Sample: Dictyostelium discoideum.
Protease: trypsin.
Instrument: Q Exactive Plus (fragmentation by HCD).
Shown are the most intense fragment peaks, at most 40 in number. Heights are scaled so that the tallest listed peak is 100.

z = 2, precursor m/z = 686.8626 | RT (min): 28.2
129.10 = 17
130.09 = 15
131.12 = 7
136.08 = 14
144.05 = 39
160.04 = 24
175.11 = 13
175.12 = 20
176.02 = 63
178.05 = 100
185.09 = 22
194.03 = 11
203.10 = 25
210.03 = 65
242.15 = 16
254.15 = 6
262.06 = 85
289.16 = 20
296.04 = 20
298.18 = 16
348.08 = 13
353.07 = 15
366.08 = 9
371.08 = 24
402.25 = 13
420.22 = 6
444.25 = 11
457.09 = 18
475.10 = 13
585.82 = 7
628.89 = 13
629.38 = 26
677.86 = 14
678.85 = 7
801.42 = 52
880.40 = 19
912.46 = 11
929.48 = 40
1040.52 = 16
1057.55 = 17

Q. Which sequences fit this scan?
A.
1. TTLQQGDNLLNR	99%

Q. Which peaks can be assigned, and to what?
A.
mz,ion
175.12,y1
289.16,y2
402.25,y3
629.38,y5
801.42,y7
929.48,y8
1057.55,y9
585.82,y10^2
203.10,b2
444.25,b4
912.46,y8-NH3
1040.52,y9-NH3
185.09,b2-H2O
298.18,b3-H2O
175.11,a2
677.86,p-H2O^2

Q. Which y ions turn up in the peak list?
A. y1, y2, y3, y5, y7, y8, y9 and y10.

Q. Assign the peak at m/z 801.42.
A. The m/z 801.42 peak is y7, meaning the last 7 residues (GDNLLNR), charge 1+.

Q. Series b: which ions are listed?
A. b2 and b4.

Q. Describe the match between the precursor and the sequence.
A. A theoretical m/z of 686.8626 puts the error at 0.0 ppm.